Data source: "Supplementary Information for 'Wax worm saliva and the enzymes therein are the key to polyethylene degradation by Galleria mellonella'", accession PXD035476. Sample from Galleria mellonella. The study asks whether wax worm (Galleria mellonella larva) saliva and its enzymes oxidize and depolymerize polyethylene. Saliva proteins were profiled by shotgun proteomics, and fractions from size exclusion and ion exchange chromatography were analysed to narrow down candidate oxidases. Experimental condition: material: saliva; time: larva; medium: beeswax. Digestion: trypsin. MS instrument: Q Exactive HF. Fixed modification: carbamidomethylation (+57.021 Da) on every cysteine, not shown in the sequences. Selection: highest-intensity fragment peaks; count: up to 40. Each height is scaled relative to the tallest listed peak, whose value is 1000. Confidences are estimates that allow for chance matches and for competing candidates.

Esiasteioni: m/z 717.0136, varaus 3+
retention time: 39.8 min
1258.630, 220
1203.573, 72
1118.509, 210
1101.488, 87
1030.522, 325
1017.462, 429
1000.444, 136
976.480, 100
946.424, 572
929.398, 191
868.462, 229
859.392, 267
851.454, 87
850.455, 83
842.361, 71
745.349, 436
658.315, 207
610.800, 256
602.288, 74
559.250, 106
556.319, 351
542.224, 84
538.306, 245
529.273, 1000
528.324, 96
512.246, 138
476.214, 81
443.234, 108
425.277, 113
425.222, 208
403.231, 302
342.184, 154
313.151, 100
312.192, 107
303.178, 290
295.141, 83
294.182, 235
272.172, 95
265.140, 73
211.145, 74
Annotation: 303.178 [y2], 529.273 [y4], 265.140 [y4^2], 658.315 [y5], 745.349 [y6], 859.392 [y7], 946.424 [y8], 1017.462 [y9], 1118.509 [y10], 342.184 [b3], 443.234 [b4], 556.319 [b5], 868.462 [b8], 512.246 [y4-NH3], 842.361 [y7-NH3], 929.398 [y8-NH3], 1000.444 [y9-NH3], 1101.488 [y10-NH3], 425.222 [b4-H2O], 538.306 [b5-H2O], 850.455 [b8-H2O], 528.324 [a5], 211.145 [int PI], 294.182 [int PIT-H2O], 295.141 [int PTN-H2O], 312.192 [int PIT], 313.151 [int PTN], 425.277 [int PITI], 476.214 [int PTNY], 851.454 [b8-H2O 13C]
Sequence: MPITIPTNYTASNSEPEQR
ID confidence: almost certain, 99%
Close rivals: none
Mods: none
Precursor error: +1.5 ppm
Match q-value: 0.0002